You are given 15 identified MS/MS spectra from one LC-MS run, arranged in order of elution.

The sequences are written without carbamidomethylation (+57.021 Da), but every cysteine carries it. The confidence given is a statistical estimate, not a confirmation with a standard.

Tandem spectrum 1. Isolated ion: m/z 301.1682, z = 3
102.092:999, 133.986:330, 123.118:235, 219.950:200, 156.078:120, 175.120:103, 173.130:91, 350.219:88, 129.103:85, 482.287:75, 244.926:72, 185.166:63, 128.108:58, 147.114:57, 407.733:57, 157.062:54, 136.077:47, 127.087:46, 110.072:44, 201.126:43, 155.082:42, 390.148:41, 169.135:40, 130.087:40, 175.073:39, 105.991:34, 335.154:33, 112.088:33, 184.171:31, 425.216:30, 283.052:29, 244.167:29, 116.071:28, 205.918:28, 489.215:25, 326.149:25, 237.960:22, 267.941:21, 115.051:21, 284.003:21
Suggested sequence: SDSIARPR, highly likely, 90%
Peak identities:
102.092:999 [?], 133.986:330 [?], 123.118:235 [?], 219.950:200 [?], 156.078:120 [?], 175.120:103 [y1], 173.130:91 [?], 350.219:88 [y6++], 129.103:85 [?], 482.287:75 [y4-NH3], 244.926:72 [?], 185.166:63 [?], 128.108:58 [?], 147.114:57 [?], 407.733:57 [y7++], 157.062:54 [?], 136.077:47 [?], 127.087:46 [?], 110.072:44 [?], 201.126:43 [?], 155.082:42 [?], 390.148:41 [?], 169.135:40 [?], 130.087:40 [?], 175.073:39 [a2], 105.991:34 [?], 335.154:33 [?], 112.088:33 [immonium R-NH3], 184.171:31 [?], 425.216:30 [?], 283.052:29 [?], 244.167:29 [?], 116.071:28 [?], 205.918:28 [?], 489.215:25 [?], 326.149:25 [?], 237.960:22 [?], 267.941:21 [?], 115.051:21 [?], 284.003:21 [?]

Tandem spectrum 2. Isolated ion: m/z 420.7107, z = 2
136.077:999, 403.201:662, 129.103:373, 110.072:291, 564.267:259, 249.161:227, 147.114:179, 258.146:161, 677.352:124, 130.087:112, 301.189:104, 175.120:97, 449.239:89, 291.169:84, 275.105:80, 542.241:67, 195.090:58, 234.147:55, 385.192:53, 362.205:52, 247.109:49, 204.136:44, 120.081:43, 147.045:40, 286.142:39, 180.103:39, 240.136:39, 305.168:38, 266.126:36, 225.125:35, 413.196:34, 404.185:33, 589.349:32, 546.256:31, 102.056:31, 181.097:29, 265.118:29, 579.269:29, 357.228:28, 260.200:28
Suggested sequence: YLDSAGSK, almost certain, 99%
Peak identities:
136.077:999 [immonium Y], 403.201:662 [?], 129.103:373 [y1-H2O], 110.072:291 [?], 564.267:259 [y6], 249.161:227 [a2], 147.114:179 [y1], 258.146:161 [?], 677.352:124 [y7], 130.087:112 [y1-NH3], 301.189:104 [?], 175.120:97 [?], 449.239:89 [y5], 291.169:84 [y3], 275.105:80 [?], 542.241:67 [?], 195.090:58 [?], 234.147:55 [y2], 385.192:53 [?], 362.205:52 [y4], 247.109:49 [?], 204.136:44 [?], 120.081:43 [?], 147.045:40 [?], 286.142:39 [?], 180.103:39 [?], 240.136:39 [?], 305.168:38 [?], 266.126:36 [?], 225.125:35 [y5++], 413.196:34 [?], 404.185:33 [?], 589.349:32 [?], 546.256:31 [y6-H2O], 102.056:31 [?], 181.097:29 [?], 265.118:29 [?], 579.269:29 [?], 357.228:28 [?], 260.200:28 [?]

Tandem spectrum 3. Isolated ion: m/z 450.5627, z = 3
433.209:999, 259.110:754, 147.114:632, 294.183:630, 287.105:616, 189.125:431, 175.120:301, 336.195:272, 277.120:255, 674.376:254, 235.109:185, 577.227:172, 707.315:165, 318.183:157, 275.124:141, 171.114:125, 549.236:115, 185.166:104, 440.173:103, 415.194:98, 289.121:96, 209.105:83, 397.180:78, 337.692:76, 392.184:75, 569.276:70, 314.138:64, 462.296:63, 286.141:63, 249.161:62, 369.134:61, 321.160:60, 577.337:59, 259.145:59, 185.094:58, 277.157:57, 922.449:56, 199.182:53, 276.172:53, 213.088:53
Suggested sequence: ACHAHVPDTTLK, almost certain, 99%
Peak identities:
433.209:999 [?], 259.110:754 [?], 147.114:632 [y1], 294.183:630 [?], 287.105:616 [?], 189.125:431 [?], 175.120:301 [?], 336.195:272 [?], 277.120:255 [?], 674.376:254 [y6], 235.109:185 [?], 577.227:172 [b5], 707.315:165 [?], 318.183:157 [?], 275.124:141 [?], 171.114:125 [?], 549.236:115 [a5], 185.166:104 [?], 440.173:103 [b4], 415.194:98 [?], 289.121:96 [b5++], 209.105:83 [?], 397.180:78 [?], 337.692:76 [y6++], 392.184:75 [?], 569.276:70 [?], 314.138:64 [?], 462.296:63 [y4], 286.141:63 [?], 249.161:62 [?], 369.134:61 [b3], 321.160:60 [?], 577.337:59 [?], 259.145:59 [?], 185.094:58 [?], 277.157:57 [?], 922.449:56 [?], 199.182:53 [?], 276.172:53 [?], 213.088:53 [?]

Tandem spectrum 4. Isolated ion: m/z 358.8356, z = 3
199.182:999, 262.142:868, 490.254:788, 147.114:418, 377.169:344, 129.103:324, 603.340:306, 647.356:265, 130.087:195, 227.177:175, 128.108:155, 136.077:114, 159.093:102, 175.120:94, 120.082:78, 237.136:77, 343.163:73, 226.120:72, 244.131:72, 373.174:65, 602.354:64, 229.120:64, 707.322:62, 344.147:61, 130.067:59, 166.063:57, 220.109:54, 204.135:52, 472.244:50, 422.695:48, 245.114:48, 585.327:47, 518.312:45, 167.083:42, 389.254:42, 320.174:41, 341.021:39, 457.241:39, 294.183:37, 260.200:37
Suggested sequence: MVHWMQDK, almost certain, 99%
Peak identities:
199.182:999 [?], 262.142:868 [y2], 490.254:788 [?], 147.114:418 [y1], 377.169:344 [?], 129.103:324 [y1-H2O], 603.340:306 [?], 647.356:265 [?], 130.087:195 [y1-NH3], 227.177:175 [?], 128.108:155 [?], 136.077:114 [?], 159.093:102 [immonium W], 175.120:94 [?], 120.082:78 [?], 237.136:77 [?], 343.163:73 [?], 226.120:72 [?], 244.131:72 [y2-H2O], 373.174:65 [y3-NH3], 602.354:64 [?], 229.120:64 [?], 707.322:62 [y5], 344.147:61 [?], 130.067:59 [?], 166.063:57 [?], 220.109:54 [?], 204.135:52 [?], 472.244:50 [?], 422.695:48 [y6++], 245.114:48 [y2-NH3], 585.327:47 [?], 518.312:45 [?], 167.083:42 [?], 389.254:42 [?], 320.174:41 [?], 341.021:39 [?], 457.241:39 [?], 294.183:37 [?], 260.200:37 [?]

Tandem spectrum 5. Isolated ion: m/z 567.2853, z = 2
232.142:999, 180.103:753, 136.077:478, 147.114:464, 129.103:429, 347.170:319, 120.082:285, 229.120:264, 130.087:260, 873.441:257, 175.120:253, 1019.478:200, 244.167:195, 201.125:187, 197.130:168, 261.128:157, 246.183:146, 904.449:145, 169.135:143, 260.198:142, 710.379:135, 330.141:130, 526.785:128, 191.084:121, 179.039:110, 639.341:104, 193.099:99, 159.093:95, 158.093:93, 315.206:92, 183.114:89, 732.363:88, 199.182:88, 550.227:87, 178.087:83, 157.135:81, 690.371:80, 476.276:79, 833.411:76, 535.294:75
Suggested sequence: LM(ox)YAYTEVK, almost certain, 99%
Peak identities:
232.142:999 [?], 180.103:753 [?], 136.077:478 [immonium Y], 147.114:464 [y1], 129.103:429 [y1-H2O], 347.170:319 [?], 120.082:285 [?], 229.120:264 [?], 130.087:260 [y1-NH3], 873.441:257 [y7], 175.120:253 [?], 1019.478:200 [?], 244.167:195 [?], 201.125:187 [?], 197.130:168 [b2-CH4SO], 261.128:157 [b2], 246.183:146 [y2], 904.449:145 [?], 169.135:143 [?], 260.198:142 [?], 710.379:135 [y6], 330.141:130 [?], 526.785:128 [?], 191.084:121 [?], 179.039:110 [?], 639.341:104 [y5], 193.099:99 [?], 159.093:95 [?], 158.093:93 [?], 315.206:92 [?], 183.114:89 [?], 732.363:88 [?], 199.182:88 [?], 550.227:87 [?], 178.087:83 [?], 157.135:81 [?], 690.371:80 [?], 476.276:79 [y4], 833.411:76 [?], 535.294:75 [?]

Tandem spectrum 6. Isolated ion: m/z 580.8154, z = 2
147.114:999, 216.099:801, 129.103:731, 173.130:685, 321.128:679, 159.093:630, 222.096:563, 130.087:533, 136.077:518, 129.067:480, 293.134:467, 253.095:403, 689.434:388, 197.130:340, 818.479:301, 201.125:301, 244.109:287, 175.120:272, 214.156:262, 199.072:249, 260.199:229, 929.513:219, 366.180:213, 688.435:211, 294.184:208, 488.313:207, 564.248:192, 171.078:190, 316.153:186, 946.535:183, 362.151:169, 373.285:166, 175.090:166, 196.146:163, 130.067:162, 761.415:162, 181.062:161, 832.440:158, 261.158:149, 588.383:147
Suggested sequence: TNQETVDLIK, almost certain, 99%
Peak identities:
147.114:999 [y1], 216.099:801 [b2], 129.103:731 [y1-H2O], 173.130:685 [?], 321.128:679 [?], 159.093:630 [?], 222.096:563 [?], 130.087:533 [y1-NH3], 136.077:518 [?], 129.067:480 [?], 293.134:467 [?], 253.095:403 [?], 689.434:388 [?], 197.130:340 [?], 818.479:301 [?], 201.125:301 [?], 244.109:287 [?], 175.120:272 [?], 214.156:262 [?], 199.072:249 [b2-NH3], 260.199:229 [y2], 929.513:219 [?], 366.180:213 [?], 688.435:211 [y6], 294.184:208 [?], 488.313:207 [y4], 564.248:192 [?], 171.078:190 [?], 316.153:186 [internal-TVD], 946.535:183 [?], 362.151:169 [?], 373.285:166 [y3], 175.090:166 [?], 196.146:163 [?], 130.067:162 [?], 761.415:162 [?], 181.062:161 [?], 832.440:158 [?], 261.158:149 [?], 588.383:147 [?]

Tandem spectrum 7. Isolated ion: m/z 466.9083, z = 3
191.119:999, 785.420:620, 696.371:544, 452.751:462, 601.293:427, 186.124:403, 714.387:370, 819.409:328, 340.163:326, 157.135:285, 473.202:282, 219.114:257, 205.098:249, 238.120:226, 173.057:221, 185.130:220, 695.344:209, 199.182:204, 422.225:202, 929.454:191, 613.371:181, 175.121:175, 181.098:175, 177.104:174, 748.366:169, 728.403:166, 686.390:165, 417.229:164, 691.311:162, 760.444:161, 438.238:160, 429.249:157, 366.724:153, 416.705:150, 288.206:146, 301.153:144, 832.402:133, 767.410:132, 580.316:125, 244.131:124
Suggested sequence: ILENPHDYELR, almost certain, 99%
Peak identities:
191.119:999 [?], 785.420:620 [?], 696.371:544 [?], 452.751:462 [?], 601.293:427 [?], 186.124:403 [?], 714.387:370 [?], 819.409:328 [b7], 340.163:326 [?], 157.135:285 [?], 473.202:282 [?], 219.114:257 [?], 205.098:249 [?], 238.120:226 [?], 173.057:221 [?], 185.130:220 [?], 695.344:209 [y5], 199.182:204 [a2], 422.225:202 [?], 929.454:191 [y7], 613.371:181 [?], 175.121:175 [y1], 181.098:175 [?], 177.104:174 [?], 748.366:169 [?], 728.403:166 [?], 686.390:165 [?], 417.229:164 [?], 691.311:162 [?], 760.444:161 [?], 438.238:160 [?], 429.249:157 [?], 366.724:153 [?], 416.705:150 [y6++], 288.206:146 [y2], 301.153:144 [?], 832.402:133 [y6], 767.410:132 [?], 580.316:125 [y4], 244.131:124 [?]

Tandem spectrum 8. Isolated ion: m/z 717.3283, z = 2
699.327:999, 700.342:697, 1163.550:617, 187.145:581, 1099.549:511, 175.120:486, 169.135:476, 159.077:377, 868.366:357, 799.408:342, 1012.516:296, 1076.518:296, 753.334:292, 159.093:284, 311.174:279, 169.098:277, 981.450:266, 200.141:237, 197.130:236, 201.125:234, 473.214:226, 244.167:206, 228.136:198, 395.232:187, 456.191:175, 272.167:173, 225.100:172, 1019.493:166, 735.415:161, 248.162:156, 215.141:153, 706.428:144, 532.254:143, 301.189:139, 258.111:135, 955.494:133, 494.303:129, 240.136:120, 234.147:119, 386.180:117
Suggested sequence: LDSHLDWYNDR, highly likely, 90%
Peak identities:
699.327:999 [?], 700.342:697 [?], 1163.550:617 [?], 187.145:581 [?], 1099.549:511 [?], 175.120:486 [y1], 169.135:476 [?], 159.077:377 [?], 868.366:357 [y6], 799.408:342 [?], 1012.516:296 [?], 1076.518:296 [?], 753.334:292 [y5], 159.093:284 [immonium W], 311.174:279 [?], 169.098:277 [?], 981.450:266 [y7], 200.141:237 [?], 197.130:236 [?], 201.125:234 [a2], 473.214:226 [?], 244.167:206 [?], 228.136:198 [?], 395.232:187 [?], 456.191:175 [?], 272.167:173 [?], 225.100:172 [?], 1019.493:166 [?], 735.415:161 [?], 248.162:156 [?], 215.141:153 [?], 706.428:144 [?], 532.254:143 [?], 301.189:139 [?], 258.111:135 [?], 955.494:133 [?], 494.303:129 [?], 240.136:120 [?], 234.147:119 [?], 386.180:117 [y3-H2O]

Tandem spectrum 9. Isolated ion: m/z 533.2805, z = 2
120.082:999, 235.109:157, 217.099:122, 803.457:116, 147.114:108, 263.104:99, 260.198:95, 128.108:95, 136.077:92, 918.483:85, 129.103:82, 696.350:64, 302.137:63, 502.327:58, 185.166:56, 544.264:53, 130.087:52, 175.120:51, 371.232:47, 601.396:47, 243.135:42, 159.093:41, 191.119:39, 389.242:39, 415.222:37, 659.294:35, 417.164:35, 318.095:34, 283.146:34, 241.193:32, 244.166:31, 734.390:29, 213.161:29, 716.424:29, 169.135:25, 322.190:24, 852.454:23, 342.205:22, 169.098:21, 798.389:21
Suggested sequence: FDSDVLEIK, almost certain, 99%
Peak identities:
120.082:999 [immonium F], 235.109:157 [a2], 217.099:122 [?], 803.457:116 [y7], 147.114:108 [y1], 263.104:99 [b2], 260.198:95 [y2], 128.108:95 [?], 136.077:92 [?], 918.483:85 [y8], 129.103:82 [y1-H2O], 696.350:64 [?], 302.137:63 [internal-SDV], 502.327:58 [y4], 185.166:56 [internal-VL-CO], 544.264:53 [?], 130.087:52 [y1-NH3], 175.120:51 [?], 371.232:47 [y3-H2O], 601.396:47 [y5], 243.135:42 [internal-LE], 159.093:41 [?], 191.119:39 [?], 389.242:39 [y3], 415.222:37 [internal-SDVL], 659.294:35 [?], 417.164:35 [internal-DSDV], 318.095:34 [internal-DSD], 283.146:34 [?], 241.193:32 [?], 244.166:31 [?], 734.390:29 [?], 213.161:29 [internal-VL], 716.424:29 [y6], 169.135:25 [?], 322.190:24 [?], 852.454:23 [?], 342.205:22 [internal-VLE], 169.098:21 [?], 798.389:21 [?]

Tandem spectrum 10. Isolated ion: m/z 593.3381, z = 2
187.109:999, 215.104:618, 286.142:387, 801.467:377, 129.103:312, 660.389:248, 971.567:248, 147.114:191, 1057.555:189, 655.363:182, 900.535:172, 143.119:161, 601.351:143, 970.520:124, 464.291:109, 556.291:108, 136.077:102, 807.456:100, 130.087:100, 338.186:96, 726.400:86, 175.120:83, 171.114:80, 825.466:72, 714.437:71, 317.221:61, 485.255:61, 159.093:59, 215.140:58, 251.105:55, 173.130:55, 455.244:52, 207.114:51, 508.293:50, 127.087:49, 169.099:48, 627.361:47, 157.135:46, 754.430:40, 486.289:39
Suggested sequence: DVAVSLHFAVK, almost certain, 99%
Peak identities:
187.109:999 [a2], 215.104:618 [b2], 286.142:387 [b3], 801.467:377 [y7], 129.103:312 [y1-H2O], 660.389:248 [?], 971.567:248 [y9], 147.114:191 [y1], 1057.555:189 [?], 655.363:182 [?], 900.535:172 [y8], 143.119:161 [internal-VA-CO], 601.351:143 [y5], 970.520:124 [?], 464.291:109 [y4], 556.291:108 [?], 136.077:102 [?], 807.456:100 [?], 130.087:100 [y1-NH3], 338.186:96 [internal-SLH], 726.400:86 [?], 175.120:83 [?], 171.114:80 [internal-VA], 825.466:72 [?], 714.437:71 [y6], 317.221:61 [y3], 485.255:61 [internal-SLHF], 159.093:59 [?], 215.140:58 [?], 251.105:55 [?], 173.130:55 [?], 455.244:52 [internal-HFAV], 207.114:51 [?], 508.293:50 [?], 127.087:49 [?], 169.099:48 [?], 627.361:47 [?], 157.135:46 [?], 754.430:40 [?], 486.289:39 [y9++]

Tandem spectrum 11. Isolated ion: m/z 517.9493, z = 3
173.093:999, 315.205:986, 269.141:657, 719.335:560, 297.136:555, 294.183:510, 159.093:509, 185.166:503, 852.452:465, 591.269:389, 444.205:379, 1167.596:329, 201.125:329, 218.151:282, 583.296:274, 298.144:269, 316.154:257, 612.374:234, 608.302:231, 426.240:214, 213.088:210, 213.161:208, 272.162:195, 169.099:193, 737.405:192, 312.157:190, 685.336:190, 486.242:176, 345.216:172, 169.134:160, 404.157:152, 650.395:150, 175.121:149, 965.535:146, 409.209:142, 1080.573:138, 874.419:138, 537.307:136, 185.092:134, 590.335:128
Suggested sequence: TAVLSDISDIKDFK, almost certain, 99%
Peak identities:
173.093:999 [b2], 315.205:986 [?], 269.141:657 [?], 719.335:560 [?], 297.136:555 [?], 294.183:510 [y2], 159.093:509 [?], 185.166:503 [?], 852.452:465 [y7], 591.269:389 [?], 444.205:379 [?], 1167.596:329 [y10], 201.125:329 [?], 218.151:282 [?], 583.296:274 [?], 298.144:269 [internal-LSD-H2O], 316.154:257 [internal-LSD], 612.374:234 [?], 608.302:231 [?], 426.240:214 [?], 213.088:210 [?], 213.161:208 [?], 272.162:195 [b3], 169.099:193 [?], 737.405:192 [?], 312.157:190 [?], 685.336:190 [?], 486.242:176 [?], 345.216:172 [?], 169.134:160 [?], 404.157:152 [?], 650.395:150 [y5], 175.121:149 [?], 965.535:146 [y8], 409.209:142 [y3], 1080.573:138 [y9], 874.419:138 [?], 537.307:136 [y4], 185.092:134 [?], 590.335:128 [?]

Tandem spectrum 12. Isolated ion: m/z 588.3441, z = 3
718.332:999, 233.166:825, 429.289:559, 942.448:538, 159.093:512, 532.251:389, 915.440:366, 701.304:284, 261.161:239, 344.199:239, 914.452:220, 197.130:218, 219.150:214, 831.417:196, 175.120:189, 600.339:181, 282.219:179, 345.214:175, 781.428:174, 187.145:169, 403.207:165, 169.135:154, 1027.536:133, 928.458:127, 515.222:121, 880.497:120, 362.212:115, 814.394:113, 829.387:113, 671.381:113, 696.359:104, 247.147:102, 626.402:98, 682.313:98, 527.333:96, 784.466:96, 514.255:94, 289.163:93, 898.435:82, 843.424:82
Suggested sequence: KPQDALAGVVLAPNLEK, highly likely, 90%
Peak identities:
718.332:999 [?], 233.166:825 [?], 429.289:559 [?], 942.448:538 [?], 159.093:512 [?], 532.251:389 [?], 915.440:366 [?], 701.304:284 [?], 261.161:239 [?], 344.199:239 [?], 914.452:220 [?], 197.130:218 [?], 219.150:214 [?], 831.417:196 [?], 175.120:189 [?], 600.339:181 [y5], 282.219:179 [?], 345.214:175 [?], 781.428:174 [b8], 187.145:169 [?], 403.207:165 [?], 169.135:154 [?], 1027.536:133 [?], 928.458:127 [?], 515.222:121 [?], 880.497:120 [b9], 362.212:115 [?], 814.394:113 [?], 829.387:113 [?], 671.381:113 [y6], 696.359:104 [?], 247.147:102 [?], 626.402:98 [?], 682.313:98 [?], 527.333:96 [?], 784.466:96 [y7], 514.255:94 [?], 289.163:93 [?], 898.435:82 [?], 843.424:82 [?]

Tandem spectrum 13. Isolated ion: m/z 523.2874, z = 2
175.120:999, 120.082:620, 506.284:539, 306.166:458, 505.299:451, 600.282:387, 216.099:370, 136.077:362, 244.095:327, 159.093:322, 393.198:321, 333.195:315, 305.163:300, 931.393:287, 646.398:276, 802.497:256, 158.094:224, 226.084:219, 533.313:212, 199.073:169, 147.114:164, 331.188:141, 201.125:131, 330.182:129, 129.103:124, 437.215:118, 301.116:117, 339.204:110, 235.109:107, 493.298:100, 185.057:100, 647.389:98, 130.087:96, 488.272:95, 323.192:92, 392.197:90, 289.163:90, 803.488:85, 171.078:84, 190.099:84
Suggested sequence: NEGVLSLWK, highly likely, 90%
Peak identities:
175.120:999 [?], 120.082:620 [?], 506.284:539 [?], 306.166:458 [?], 505.299:451 [?], 600.282:387 [?], 216.099:370 [a2], 136.077:362 [?], 244.095:327 [b2], 159.093:322 [immonium W], 393.198:321 [?], 333.195:315 [y2], 305.163:300 [?], 931.393:287 [?], 646.398:276 [y5], 802.497:256 [?], 158.094:224 [?], 226.084:219 [b2-H2O], 533.313:212 [y4], 199.073:169 [?], 147.114:164 [y1], 331.188:141 [?], 201.125:131 [?], 330.182:129 [?], 129.103:124 [y1-H2O], 437.215:118 [?], 301.116:117 [b3], 339.204:110 [?], 235.109:107 [?], 493.298:100 [?], 185.057:100 [?], 647.389:98 [?], 130.087:96 [y1-NH3], 488.272:95 [?], 323.192:92 [?], 392.197:90 [?], 289.163:90 [?], 803.488:85 [?], 171.078:84 [?], 190.099:84 [?]

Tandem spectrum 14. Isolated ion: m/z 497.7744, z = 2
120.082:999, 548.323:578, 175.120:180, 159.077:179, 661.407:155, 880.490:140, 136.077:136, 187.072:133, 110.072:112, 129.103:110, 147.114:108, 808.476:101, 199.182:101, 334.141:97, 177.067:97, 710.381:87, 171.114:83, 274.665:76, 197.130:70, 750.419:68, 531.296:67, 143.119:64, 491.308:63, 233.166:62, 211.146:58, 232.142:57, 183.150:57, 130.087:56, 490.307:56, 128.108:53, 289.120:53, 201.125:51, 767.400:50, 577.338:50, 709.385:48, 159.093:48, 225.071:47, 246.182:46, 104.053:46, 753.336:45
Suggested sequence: DAFLPLYR, highly likely, 95%
Peak identities:
120.082:999 [immonium F], 548.323:578 [y4], 175.120:180 [y1], 159.077:179 [a2], 661.407:155 [y5], 880.490:140 [?], 136.077:136 [immonium Y], 187.072:133 [b2], 110.072:112 [?], 129.103:110 [?], 147.114:108 [?], 808.476:101 [y6], 199.182:101 [?], 334.141:97 [b3], 177.067:97 [?], 710.381:87 [?], 171.114:83 [?], 274.665:76 [y4++], 197.130:70 [?], 750.419:68 [?], 531.296:67 [y4-NH3], 143.119:64 [?], 491.308:63 [?], 233.166:62 [?], 211.146:58 [internal-LP], 232.142:57 [?], 183.150:57 [internal-LP-CO], 130.087:56 [?], 490.307:56 [?], 128.108:53 [?], 289.120:53 [?], 201.125:51 [?], 767.400:50 [?], 577.338:50 [?], 709.385:48 [?], 159.093:48 [?], 225.071:47 [?], 246.182:46 [?], 104.053:46 [?], 753.336:45 [?]

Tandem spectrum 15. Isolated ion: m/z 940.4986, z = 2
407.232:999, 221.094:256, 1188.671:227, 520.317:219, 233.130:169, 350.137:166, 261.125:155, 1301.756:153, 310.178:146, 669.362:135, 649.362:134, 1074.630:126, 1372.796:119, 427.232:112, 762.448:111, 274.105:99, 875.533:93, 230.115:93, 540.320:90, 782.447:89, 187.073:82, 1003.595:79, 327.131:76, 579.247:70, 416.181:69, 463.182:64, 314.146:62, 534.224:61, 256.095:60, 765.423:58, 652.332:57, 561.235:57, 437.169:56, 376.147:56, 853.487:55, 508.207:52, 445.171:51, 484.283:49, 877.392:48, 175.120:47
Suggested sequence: YGESAALNAQLIEIPYK, almost certain, 99%
Peak identities:
407.232:999 [y3], 221.094:256 [b2], 1188.671:227 [y10], 520.317:219 [y4], 233.130:169 [internal-PY-CO], 350.137:166 [b3], 261.125:155 [internal-PY], 1301.756:153 [y11], 310.178:146 [y2], 669.362:135 [?], 649.362:134 [y5], 1074.630:126 [y9], 1372.796:119 [y12], 427.232:112 [internal-LNAQ], 762.448:111 [y6], 274.105:99 [internal-GES], 875.533:93 [y7], 230.115:93 [internal-SAA], 540.320:90 [?], 782.447:89 [?], 187.073:82 [internal-GE], 1003.595:79 [y8], 327.131:76 [?], 579.247:70 [b6], 416.181:69 [?], 463.182:64 [?], 314.146:62 [internal-NAQ], 534.224:61 [?], 256.095:60 [internal-GES-H2O], 765.423:58 [?], 652.332:57 [?], 561.235:57 [b6-H2O], 437.169:56 [b4], 376.147:56 [?], 853.487:55 [?], 508.207:52 [b5], 445.171:51 [?], 484.283:49 [internal-QLIE], 877.392:48 [?], 175.120:47 [?]

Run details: The origin of the sample is Bombyx mori. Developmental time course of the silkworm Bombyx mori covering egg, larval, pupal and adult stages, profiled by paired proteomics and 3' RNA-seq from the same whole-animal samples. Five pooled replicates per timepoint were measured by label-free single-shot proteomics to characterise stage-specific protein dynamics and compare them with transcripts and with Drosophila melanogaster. Sample conditions: material: whole animal; time: egg, freshly laid (white); stage: egg. The protease here was trypsin. These are HCD spectra acquired on Orbitrap Exploris 480.